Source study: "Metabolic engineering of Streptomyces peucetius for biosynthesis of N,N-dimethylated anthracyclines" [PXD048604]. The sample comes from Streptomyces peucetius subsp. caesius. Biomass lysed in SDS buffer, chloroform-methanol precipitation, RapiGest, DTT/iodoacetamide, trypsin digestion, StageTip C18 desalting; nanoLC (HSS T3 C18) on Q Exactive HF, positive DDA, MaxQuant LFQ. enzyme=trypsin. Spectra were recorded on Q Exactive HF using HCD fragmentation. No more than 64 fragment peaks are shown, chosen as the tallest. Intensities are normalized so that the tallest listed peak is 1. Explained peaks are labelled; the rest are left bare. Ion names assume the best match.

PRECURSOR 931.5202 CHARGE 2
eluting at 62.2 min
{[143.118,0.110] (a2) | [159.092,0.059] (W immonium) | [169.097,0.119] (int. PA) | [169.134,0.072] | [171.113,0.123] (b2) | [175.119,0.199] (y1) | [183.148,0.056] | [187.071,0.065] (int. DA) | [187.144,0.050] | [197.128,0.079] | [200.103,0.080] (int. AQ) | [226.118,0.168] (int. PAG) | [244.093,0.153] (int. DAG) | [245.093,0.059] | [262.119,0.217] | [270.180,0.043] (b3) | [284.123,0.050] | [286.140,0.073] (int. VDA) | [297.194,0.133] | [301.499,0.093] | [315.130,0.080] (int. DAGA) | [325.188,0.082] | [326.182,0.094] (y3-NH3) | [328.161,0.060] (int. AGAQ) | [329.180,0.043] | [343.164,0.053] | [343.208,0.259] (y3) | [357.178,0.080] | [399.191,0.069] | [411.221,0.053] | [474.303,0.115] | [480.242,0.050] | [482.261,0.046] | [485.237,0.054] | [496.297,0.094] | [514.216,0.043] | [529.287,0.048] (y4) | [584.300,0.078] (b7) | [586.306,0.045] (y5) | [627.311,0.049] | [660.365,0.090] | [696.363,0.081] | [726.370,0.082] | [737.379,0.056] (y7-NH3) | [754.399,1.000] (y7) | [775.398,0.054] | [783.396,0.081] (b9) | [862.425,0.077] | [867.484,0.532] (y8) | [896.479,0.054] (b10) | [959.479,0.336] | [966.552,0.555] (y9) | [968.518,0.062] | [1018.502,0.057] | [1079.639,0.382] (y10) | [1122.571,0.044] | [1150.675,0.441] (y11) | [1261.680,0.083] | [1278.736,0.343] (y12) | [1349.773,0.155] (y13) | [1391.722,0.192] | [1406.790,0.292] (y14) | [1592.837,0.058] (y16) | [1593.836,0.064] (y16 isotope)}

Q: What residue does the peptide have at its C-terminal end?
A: R, arginine.

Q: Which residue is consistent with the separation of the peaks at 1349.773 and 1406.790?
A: The two peaks differ by 57.017; this matches glycine (G), residue mass 57.021.

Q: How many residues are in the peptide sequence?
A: It has 19 residues.

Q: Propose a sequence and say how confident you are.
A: GLVDAGAQALVIPAGWPAR
Probability correct: 0.99
Also possible: none in contention

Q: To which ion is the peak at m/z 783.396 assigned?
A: Ion: b9. m/z: 783.396. Corresponds to the first 9 residues (GLVDAGAQA), charge 1+.

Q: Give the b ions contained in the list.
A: b2, b3, b7, b9 and b10.

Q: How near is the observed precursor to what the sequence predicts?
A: Using the theoretical m/z of 931.5178, one obtains an error of +2.6 ppm.